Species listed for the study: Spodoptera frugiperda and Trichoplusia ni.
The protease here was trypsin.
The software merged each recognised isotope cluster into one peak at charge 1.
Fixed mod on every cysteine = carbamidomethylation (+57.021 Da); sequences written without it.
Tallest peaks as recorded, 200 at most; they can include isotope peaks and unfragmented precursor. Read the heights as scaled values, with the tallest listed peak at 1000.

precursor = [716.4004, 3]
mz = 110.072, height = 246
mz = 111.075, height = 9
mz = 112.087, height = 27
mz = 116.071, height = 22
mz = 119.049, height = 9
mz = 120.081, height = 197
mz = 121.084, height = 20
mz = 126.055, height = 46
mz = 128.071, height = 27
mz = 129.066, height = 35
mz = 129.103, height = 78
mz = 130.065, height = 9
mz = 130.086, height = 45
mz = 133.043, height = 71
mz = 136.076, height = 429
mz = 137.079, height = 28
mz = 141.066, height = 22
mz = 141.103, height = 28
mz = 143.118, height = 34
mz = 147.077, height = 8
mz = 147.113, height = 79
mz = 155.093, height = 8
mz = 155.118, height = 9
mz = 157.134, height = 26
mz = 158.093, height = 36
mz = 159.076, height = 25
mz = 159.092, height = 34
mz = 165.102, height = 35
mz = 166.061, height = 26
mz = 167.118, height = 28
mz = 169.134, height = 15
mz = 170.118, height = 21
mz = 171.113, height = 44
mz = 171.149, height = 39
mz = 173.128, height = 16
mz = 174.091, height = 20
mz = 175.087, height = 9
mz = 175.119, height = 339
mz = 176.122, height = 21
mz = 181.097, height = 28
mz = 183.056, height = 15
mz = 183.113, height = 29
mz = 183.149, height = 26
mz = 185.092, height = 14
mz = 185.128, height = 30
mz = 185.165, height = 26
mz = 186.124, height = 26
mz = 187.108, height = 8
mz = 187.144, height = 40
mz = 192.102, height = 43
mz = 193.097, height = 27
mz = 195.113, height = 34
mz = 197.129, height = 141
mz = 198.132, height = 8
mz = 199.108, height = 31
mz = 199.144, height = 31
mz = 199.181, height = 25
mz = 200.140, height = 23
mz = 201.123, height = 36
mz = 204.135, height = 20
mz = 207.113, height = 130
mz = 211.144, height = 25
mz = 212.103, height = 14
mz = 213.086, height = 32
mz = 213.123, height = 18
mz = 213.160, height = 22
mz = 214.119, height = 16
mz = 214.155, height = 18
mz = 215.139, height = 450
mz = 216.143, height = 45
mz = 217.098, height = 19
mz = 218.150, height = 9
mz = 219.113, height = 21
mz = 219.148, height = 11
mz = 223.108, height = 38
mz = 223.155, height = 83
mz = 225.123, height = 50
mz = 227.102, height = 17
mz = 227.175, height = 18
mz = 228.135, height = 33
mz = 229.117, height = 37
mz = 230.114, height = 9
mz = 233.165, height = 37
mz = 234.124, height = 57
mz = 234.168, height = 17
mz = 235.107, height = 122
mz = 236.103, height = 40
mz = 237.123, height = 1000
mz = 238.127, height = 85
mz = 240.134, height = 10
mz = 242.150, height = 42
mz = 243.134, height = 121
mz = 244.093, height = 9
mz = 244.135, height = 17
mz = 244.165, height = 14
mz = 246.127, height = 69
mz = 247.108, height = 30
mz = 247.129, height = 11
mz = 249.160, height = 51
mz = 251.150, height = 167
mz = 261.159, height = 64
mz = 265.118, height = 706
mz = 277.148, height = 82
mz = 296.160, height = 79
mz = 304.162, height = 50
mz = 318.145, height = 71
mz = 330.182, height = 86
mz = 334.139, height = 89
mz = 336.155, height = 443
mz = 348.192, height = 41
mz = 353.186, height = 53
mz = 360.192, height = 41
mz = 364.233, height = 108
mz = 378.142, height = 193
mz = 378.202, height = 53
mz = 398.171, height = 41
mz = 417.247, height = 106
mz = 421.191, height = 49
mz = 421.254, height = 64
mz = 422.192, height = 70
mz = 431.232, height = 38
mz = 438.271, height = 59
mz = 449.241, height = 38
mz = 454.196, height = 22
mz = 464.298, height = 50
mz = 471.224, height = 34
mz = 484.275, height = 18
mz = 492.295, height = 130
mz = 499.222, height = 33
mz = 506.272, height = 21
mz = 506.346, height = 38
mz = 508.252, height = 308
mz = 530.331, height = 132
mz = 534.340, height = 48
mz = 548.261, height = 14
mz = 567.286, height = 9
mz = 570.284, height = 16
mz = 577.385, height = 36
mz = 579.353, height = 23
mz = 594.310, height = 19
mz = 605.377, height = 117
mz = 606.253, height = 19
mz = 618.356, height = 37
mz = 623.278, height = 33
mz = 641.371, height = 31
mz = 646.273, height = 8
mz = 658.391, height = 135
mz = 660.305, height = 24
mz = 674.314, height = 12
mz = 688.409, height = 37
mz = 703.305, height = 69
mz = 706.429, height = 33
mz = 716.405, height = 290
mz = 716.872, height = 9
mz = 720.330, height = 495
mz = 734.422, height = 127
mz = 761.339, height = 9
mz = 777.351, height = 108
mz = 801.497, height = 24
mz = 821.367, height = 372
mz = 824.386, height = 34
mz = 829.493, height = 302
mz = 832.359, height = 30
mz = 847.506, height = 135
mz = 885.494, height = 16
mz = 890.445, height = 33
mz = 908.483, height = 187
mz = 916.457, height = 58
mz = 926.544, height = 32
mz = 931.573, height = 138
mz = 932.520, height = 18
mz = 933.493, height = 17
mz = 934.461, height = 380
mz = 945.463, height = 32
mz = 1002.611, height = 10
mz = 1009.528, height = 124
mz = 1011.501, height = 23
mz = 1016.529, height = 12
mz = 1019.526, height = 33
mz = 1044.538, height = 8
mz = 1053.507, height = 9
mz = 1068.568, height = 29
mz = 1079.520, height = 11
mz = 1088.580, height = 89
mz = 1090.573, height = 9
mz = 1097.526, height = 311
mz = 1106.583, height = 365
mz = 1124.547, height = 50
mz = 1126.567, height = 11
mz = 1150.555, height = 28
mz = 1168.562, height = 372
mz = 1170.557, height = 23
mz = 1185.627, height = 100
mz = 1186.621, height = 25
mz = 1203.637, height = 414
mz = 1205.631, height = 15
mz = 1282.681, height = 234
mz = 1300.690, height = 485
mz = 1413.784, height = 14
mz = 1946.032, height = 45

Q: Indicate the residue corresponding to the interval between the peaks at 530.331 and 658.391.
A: That is a gap of 128.060, so it matches glutamine (Q) (residue mass 128.059).

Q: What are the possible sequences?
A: ELAGILHIPPPTSYQIIER (prob. 0.99)

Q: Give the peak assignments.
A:
110.072  Imm-H
111.075  Imm-H 13C
112.087  Imm-R-NH3
136.076  Imm-Y
137.079  Imm-Y 13C
158.093  y1-NH3
175.119  y1
176.122  y1 13C
215.139  a2
216.143  a2 13C
225.123  b2-H2O
242.150  int. LAG
243.134  b2
244.135  b2 13C
296.160  b3-H2O
304.162  y2
353.186  b4-H2O
364.233  int. ILH
417.247  y3
421.254  int. GILH
484.275  b5
530.331  y4
579.353  b6-H2O
658.391  y5
674.314  int. PPTSYQ
706.429  a7
716.405  prec^3
734.422  b7
829.493  b8-H2O
847.506  b8
908.483  y7
926.544  b9-H2O
1009.528  y8
1088.580  y9-H2O
1106.583  y9
1185.627  y10-H2O
1186.621  y10-H2O 13C
1203.637  y10
1282.681  y11-H2O
1300.690  y11
1413.784  y12

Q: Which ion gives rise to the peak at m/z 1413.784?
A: m/z: 1413.784 | Ion: y12 | Description: the last 12 residues (IPPPTSYQIIER), charge 1+

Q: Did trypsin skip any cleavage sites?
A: None were missed.